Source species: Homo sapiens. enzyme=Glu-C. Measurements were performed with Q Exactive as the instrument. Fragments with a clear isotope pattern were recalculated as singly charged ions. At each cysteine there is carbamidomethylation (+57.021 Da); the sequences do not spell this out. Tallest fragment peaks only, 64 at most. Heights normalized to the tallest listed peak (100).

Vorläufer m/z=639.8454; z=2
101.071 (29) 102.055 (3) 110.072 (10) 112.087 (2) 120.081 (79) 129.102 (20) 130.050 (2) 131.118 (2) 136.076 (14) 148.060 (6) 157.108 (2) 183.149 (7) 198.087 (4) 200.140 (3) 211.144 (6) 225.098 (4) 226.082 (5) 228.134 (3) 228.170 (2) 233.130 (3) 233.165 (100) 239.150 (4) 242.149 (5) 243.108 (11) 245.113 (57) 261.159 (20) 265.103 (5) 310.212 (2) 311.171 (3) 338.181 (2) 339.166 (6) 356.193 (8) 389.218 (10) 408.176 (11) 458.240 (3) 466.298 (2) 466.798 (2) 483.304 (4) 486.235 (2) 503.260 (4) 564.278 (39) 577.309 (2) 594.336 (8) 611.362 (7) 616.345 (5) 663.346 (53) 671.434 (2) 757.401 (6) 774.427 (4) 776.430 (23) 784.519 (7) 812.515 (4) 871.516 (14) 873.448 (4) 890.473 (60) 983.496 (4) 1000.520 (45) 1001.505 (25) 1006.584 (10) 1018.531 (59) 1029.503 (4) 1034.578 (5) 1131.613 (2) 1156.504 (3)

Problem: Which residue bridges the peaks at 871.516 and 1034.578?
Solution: Gap 163.062: tyrosine (Y), residue mass 163.063.

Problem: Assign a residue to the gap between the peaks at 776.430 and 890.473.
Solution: A residue mass of 114.043, that of asparagine (N), matches the observed gap of 114.043.

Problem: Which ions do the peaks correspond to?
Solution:
ion	m/z
a2	233.165
imm F	120.081
y7	890.473
y8	1018.531
y2	245.113
y5	663.346
y8-H2O	1000.520
y4	564.278
imm Q	101.071
y8-NH3	1001.505
y6	776.430
b2	261.159
imm Y	136.076
b7	871.516
int. QN	243.108
y3	408.176
a8	1006.584
b3	389.218
int. IQN	356.193
y1	148.060
int. IQ	242.149
b8	1034.578
b5	616.345
y7-NH3	873.448
b4	503.260
int. NLVR	483.304
int. NL	228.134
int. NL-CO	200.140
imm E	102.055
b4-NH3	486.235
y1-H2O	130.050
imm R-NH3	112.087

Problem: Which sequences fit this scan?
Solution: FIQNLVRYPE (secure, 99%)

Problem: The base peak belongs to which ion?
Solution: For m/z 233.165, the assignment is a2: the first 2 residues (FI), charge 1+, minus CO.

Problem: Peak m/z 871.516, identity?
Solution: The peak at m/z 871.516 is b7: the first 7 residues (FIQNLVR), charge 1+.